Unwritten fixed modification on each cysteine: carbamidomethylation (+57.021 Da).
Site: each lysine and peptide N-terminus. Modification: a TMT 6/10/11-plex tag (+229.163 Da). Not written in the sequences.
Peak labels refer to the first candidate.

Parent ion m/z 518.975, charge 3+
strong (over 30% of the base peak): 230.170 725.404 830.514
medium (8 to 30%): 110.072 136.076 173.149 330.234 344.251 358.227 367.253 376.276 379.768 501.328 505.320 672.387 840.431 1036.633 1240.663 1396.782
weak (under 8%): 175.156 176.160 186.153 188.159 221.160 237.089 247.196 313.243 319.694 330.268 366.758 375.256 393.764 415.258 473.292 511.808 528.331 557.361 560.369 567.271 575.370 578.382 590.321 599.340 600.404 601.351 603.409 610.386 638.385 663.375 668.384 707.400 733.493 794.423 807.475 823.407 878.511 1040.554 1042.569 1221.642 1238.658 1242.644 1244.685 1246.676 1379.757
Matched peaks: 376.276 (y1); 505.320 (y2); 668.384 (y3); 725.404 (y4); 840.431 (y5); 358.227 (b1); 830.514 (b3); 590.321 (b6(2+)); 707.400 (y4-18); 823.407 (y5-17); 330.234 (a1); 473.292 (int. KN[Deamidated]); 136.076 (immonium Y); 230.170 (cleaved tag)
First choice: QKN[Deamidated]GYEK
Confidence: confident, 99%
Mods: deamidation on N3 | Formula: C61[13C]12H118N13[15N]3O20 | Calculated monoisotopic mass: 1553.9022 Da | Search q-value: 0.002 | Source protein: Tyrosine-protein kinase JAK1 (JAK1, P23458) | Taxon: Homo sapiens | Residues the ladder does not order: none

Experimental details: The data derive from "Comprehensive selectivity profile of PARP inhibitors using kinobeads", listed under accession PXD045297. The sample material stems from Homo sapiens. Conditions of this sample: material: lysate mix of HEK293, K-562, HepG2 cells and placenta; method: kinobeads pull-down, TMT labelled. Digestion was done with trypsin.